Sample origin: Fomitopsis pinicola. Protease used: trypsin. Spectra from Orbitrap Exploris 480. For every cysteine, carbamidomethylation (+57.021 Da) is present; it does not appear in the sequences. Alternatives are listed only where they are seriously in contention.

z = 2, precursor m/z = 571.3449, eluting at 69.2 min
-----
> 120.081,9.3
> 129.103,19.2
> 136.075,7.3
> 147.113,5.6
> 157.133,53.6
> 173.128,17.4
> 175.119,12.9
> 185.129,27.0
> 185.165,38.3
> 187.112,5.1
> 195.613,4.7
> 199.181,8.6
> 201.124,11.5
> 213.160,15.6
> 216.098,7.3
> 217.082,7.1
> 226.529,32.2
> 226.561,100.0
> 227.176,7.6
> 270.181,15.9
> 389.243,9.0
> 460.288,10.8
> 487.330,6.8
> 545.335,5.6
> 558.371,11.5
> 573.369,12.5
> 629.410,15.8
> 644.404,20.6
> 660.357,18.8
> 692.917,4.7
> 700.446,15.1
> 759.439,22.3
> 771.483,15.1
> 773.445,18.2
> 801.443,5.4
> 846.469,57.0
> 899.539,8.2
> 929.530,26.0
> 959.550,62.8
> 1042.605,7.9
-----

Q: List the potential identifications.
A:
- VLGVLN(deam)GVLEK: 99%

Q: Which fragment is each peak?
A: 129.103: y1-H2O; 147.113: y1; 185.165: a2; 213.160: b2; 270.181: b3; 389.243: y3; 545.335: y5; 660.357: y6; 773.445: y7; 929.530: y9; 1042.605: y10

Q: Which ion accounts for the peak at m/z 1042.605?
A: Identity of m/z 1042.605: y10 - the last 10 residues (LGVLNGVLEK), charge 1+.

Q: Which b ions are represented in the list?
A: b2 and b3.

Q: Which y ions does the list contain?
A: y1, y3, y5, y6, y7, y9 and y10.